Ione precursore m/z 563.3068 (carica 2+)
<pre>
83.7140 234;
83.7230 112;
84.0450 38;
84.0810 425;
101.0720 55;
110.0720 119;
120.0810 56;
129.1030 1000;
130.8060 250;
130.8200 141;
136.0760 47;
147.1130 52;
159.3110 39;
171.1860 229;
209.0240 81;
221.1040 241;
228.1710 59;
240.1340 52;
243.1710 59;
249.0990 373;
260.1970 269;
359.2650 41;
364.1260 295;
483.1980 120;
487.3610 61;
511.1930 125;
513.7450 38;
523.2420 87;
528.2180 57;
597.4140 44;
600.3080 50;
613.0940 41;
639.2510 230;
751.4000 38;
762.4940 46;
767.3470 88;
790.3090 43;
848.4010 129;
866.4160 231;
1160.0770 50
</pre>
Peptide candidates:
* (pyro)-QHDFQKVKL	99%
Mods: cyclisation to pyroglutamate on the N-terminus; Theoretical neutral mass: 1124.5978 Da; Matched intensity: 54%; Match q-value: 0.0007; From protein: Testis-expressed protein 10 (TEX10, Q9NXF1); Position in protein: 8-16; Measured neutral mass: 1124.599 Da
Fragment matches:
- a1, 84.0450
- imm. K-NH3, 84.0810
- imm. Q, 101.0720
- imm. H, 110.0720
- imm. F, 120.0810
- a2, 221.1040
- int KV, 228.1710
- y2-NH3, 243.1710
- b2, 249.0990
- y2, 260.1970
- y3, 359.2650
- b3, 364.1260
- a4, 483.1980
- y4, 487.3610
- b4, 511.1930
- int HDFQ, 528.2180
- b5, 639.2510
- y6, 762.4940
- b6, 767.3470
- b7-H2O, 848.4010
- b7, 866.4160

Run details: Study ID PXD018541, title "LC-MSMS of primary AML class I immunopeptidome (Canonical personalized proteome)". Species sampled: Homo sapiens. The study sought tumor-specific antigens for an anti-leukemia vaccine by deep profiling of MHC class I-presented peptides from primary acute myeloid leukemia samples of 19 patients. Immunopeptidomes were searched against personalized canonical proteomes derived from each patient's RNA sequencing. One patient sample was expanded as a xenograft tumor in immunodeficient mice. The sample: material: leukemic blasts; clinical group: acute myeloid leukemia; extract: MHC class I peptides. There was no protease digestion in this experiment. Instrument for these spectra: Q Exactive HF.